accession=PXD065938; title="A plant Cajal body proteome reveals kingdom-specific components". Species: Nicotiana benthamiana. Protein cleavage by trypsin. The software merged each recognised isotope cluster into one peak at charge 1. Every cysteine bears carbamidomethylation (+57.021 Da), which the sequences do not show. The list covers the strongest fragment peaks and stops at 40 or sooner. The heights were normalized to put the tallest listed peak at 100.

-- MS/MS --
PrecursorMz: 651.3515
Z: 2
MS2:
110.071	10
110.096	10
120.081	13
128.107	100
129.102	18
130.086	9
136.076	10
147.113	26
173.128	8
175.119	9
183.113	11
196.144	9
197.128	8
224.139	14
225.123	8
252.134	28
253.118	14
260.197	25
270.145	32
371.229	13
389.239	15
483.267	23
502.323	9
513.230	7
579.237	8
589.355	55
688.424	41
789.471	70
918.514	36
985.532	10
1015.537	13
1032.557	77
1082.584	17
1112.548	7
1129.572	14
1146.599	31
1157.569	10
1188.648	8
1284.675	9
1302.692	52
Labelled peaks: 128.107: a1, 129.102: y1-18, 130.086: y1-17, 147.113: y1, 252.134: b2-18, 253.118: b2-17, 260.197: y2, 270.145: b2, 371.229: y3-18, 389.239: y3, 502.323: y4, 513.230: b4, 589.355: y5, 688.424: y6, 789.471: y7, 918.514: y8, 1015.537: y9-17, 1032.557: y9, 1129.572: y10-17, 1146.599: y10
Interpretation: (+42.01)-LNNETVSIELK - 0.55
Neutral mass: 1300.688 Da